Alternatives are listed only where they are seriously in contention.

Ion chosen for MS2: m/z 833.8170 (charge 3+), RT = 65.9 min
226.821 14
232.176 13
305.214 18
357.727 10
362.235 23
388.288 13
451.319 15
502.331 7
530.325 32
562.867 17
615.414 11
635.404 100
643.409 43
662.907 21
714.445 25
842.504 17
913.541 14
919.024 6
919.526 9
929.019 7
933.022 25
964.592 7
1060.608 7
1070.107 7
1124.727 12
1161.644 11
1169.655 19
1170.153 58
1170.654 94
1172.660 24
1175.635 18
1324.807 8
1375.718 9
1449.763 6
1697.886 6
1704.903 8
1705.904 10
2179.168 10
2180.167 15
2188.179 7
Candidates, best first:
1) (+304.21)-GPAIAQAFDAEGK(+304.21)PSK(+304.21) - secure, 99%
Mods: a TMTpro tag on the N-terminus, a TMTpro tag on K13 and a TMTpro tag on K16 | Molecular formula: C94[13C]21H186N22[15N]6O32 | Theoretical neutral mass: 2498.4315 Da | Mass error: -0.9 ppm | Intensity explained: 55% | Backbone bonds with an ion: 11 of 15 | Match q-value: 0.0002 | Measured neutral mass: 2498.429 Da | Stretches of unproven order: P2-A3, A10-E11, G12-K13, P14-S15
Marked peaks: y(3) 635.404, b(4) 643.409, b(3) 530.325, b(5) 714.445, b(13)++ 933.022, b(1) 362.235, y(7)++ 662.907, b(9) 1175.635, whole tag 305.214, y(5)++ 562.867, b(6) 842.504, y(1) 451.319, b(7) 913.541, y(5) 1124.727, a(4) 615.414, b(11) 1375.718, y(7) 1324.807, b(8) 1060.608, y(12)++ 929.019, a(3) 502.331

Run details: Proteins were subjected to digestion with trypsin. Mass spectrometer: Orbitrap Fusion Lumos.